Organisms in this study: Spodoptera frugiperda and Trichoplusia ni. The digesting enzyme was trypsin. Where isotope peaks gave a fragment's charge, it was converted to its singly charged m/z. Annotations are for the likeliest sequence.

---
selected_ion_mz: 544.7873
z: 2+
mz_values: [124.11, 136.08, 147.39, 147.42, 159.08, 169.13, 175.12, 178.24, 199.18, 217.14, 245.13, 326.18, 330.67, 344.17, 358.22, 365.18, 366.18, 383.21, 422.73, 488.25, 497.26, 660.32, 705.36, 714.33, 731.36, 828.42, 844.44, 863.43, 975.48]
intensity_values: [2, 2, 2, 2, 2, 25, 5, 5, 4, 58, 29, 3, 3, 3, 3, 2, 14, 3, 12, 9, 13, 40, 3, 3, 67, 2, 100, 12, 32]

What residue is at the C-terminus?
R = arginine.

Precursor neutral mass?
Taking the proton mass 1.00728 off the m/z and then multiplying by 2 gives 1087.560 Da.

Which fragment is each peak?
Y immonium (136.08) | y1 (175.12) | a2 (217.14) | b2 (245.13) | y5^2+ (330.67) | b3 (358.22) | y6^2+ (366.18) | y3 (383.21) | y7^2+ (422.73) | y8^2+ (488.25) | y4 (497.26) | y5 (660.32) | y6-NH3 (714.33) | y6 (731.36) | y7 (844.44) | y8 (975.48)

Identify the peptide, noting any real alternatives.
IMLAYNHAR
Confidence: 99%

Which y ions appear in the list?
y1, y3, y4, y5, y6, y7 and y8.